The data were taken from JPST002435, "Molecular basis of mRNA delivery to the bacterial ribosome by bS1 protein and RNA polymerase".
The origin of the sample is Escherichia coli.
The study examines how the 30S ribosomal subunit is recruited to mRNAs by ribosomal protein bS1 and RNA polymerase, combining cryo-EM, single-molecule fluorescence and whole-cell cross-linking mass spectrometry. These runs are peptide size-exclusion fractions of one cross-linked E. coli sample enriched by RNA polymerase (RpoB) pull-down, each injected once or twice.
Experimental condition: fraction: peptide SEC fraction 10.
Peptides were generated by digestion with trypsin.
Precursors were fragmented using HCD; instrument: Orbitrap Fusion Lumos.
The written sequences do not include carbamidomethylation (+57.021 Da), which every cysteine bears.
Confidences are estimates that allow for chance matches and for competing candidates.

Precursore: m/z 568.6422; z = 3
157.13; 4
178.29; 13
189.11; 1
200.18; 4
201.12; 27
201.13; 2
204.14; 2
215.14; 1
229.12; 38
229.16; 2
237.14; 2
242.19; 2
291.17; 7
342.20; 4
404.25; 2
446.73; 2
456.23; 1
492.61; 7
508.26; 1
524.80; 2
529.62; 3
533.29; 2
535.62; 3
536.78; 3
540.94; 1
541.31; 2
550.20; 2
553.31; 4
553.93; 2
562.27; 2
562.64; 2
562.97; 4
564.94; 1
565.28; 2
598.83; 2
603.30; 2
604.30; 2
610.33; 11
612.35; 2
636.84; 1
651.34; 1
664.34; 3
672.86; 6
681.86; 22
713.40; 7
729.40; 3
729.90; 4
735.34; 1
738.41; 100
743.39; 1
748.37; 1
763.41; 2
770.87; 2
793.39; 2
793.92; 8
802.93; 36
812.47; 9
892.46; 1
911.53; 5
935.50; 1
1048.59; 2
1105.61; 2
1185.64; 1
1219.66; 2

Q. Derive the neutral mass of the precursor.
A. A neutral mass of 1702.905 Da follows from (m/z − 1.00728) × 3.

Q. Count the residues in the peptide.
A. The peptide has 16 residues.

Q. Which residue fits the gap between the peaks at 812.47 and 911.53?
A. A residue mass of 99.07, that of valine (V), matches the observed gap of 99.06.

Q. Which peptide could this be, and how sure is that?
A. VELE[Methyl]NGHVVTAHISGK
Confidence in the match: 90%

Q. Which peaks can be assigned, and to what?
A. a2 = 201.12, y2 = 204.14, b2 = 229.12, int. HV = 237.14, y3 = 291.17, b3 = 342.20, y4 = 404.25, b8²⁺ = 446.73, y14³⁺ = 492.61, y10²⁺ = 524.80, y15³⁺ = 535.62, y5 = 541.31, y11²⁺ = 553.31, p-H2O³⁺ = 562.64, p-NH3³⁺ = 562.97, y12²⁺ = 610.33, y6 = 612.35, y13-H2O²⁺ = 672.86, y13²⁺ = 681.86, y7 = 713.40, y14-H2O²⁺ = 729.40, y14-NH3²⁺ = 729.90, y14²⁺ = 738.41, b7 = 793.39, y15-H2O²⁺ = 793.92, y15²⁺ = 802.93, y8 = 812.47, b8 = 892.46, y9 = 911.53, y10 = 1048.59, y11 = 1105.61, y12 = 1219.66